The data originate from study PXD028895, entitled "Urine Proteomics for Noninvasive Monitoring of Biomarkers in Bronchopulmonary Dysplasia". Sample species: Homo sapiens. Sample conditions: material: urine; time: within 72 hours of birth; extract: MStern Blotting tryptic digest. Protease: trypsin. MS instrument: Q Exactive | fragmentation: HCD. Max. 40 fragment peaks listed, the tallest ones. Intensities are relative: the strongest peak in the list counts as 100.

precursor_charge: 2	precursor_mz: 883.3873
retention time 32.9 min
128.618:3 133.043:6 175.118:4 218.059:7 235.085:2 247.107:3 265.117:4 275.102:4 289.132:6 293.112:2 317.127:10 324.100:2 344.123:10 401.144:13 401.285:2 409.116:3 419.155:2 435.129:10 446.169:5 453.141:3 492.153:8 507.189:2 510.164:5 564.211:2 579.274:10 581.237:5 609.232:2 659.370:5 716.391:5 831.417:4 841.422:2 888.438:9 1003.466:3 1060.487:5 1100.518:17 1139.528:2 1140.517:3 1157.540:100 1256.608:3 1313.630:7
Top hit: EYC[+57.0215]GVPGDGDEE[+57.0215]LLR
Confidence: 0.25
Close rivals: EYC[+57.0215]GVPGDGDE[+57.0215]ELLR (0.25); EYC[+57.0215]GVPGDGD[+57.0215]EELLR (0.25)
The site of the modification is ambiguous.
What each peak is for the leading candidate:
y1 175.12
y3 401.29
y5 716.39
y6 831.42
y7 888.44
y8 1003.47
y9 1060.49
y10 1157.54
y10++ 579.27
y11 1256.61
y12 1313.63
b2 293.11
b3 453.14
b4 510.16
b5 609.23
y10-H2O 1139.53
y10-NH3 1140.52
b2-H2O 275.10
b3-H2O 435.13
b4-H2O 492.15
a2 265.12
a5 581.24
internal-C[+57.0215]G 218.06
internal-C[+57.0215]GV 317.13
internal-YC[+57.0215] 324.10
C(cam) immonium 133.04